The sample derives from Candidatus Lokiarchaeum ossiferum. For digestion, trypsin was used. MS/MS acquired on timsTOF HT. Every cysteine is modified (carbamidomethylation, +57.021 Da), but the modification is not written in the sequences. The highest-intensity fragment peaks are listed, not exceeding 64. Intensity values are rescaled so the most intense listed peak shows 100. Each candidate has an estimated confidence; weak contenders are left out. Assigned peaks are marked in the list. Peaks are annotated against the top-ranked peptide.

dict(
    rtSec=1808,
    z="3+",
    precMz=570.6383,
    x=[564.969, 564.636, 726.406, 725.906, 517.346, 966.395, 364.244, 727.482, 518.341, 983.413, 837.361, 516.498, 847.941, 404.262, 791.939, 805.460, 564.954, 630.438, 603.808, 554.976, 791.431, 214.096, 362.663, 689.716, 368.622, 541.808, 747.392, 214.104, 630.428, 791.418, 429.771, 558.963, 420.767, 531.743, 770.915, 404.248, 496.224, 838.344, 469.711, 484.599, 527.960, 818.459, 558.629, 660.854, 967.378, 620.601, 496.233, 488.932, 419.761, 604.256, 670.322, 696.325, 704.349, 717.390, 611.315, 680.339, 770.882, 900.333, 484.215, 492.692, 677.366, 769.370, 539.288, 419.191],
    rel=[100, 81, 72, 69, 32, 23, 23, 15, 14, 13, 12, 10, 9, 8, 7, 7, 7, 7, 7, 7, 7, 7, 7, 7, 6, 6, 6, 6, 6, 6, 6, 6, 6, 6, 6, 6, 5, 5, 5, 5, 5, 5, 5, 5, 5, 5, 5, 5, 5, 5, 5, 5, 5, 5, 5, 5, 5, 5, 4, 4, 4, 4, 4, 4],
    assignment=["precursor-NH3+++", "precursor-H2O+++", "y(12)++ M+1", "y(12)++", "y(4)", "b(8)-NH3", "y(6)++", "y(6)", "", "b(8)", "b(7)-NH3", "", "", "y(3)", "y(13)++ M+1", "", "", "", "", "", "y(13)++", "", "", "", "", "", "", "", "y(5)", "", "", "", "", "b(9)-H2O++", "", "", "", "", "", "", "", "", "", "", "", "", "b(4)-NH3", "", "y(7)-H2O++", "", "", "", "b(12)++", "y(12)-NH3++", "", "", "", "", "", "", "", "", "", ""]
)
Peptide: QMPRPEDEPILTKR
Confidence in the match: very high, 99%
Not ruled out: -
Modified residues: none; Chemical formula: C73H124N22O23S; Matched intensity: 65%; Cleavages seen: 7 of 13; Residues whose order the peaks leave open: P3-E8, K13-R14